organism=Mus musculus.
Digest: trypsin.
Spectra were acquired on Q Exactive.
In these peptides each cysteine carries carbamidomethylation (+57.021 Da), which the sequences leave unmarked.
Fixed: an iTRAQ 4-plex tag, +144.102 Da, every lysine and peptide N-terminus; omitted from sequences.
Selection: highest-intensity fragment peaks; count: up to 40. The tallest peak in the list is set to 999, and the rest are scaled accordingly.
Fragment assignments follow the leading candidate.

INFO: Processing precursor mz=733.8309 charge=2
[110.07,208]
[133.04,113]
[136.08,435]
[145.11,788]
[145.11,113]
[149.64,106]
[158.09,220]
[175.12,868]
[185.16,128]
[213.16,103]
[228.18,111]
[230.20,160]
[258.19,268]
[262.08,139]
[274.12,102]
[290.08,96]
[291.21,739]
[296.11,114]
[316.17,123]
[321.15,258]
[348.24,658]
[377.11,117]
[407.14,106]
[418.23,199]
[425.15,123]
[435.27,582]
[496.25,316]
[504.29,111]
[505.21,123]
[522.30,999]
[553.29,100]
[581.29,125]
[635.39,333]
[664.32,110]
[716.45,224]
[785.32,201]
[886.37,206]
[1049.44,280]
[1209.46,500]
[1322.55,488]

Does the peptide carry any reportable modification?
No, none.

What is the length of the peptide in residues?
The peptide has 10 residues.

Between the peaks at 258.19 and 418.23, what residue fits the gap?
Gap: 160.04 | Match: cysteine (C) with carbamidomethylation | Residue mass: 160.03

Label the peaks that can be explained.
175.12 (y1); 496.25 (y4); 785.32 (y6); 886.37 (y7); 1049.44 (y8); 1209.46 (y9); 258.19 (b1); 418.23 (b2); 581.29 (b3); 158.09 (y1-NH3); 321.15 (y2-NH3); 664.32 (b4-H2O); 230.20 (a1); 553.29 (a3); 377.11 (internal CES); 407.14 (internal CYT-H2O); 425.15 (internal CYT); 133.04 (immonium C(cam)); 136.08 (immonium Y); 145.11 (tag ion)

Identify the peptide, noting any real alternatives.
LCYTCESAYR (99%)

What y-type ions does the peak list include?
y1, y4, y6, y7, y8 and y9.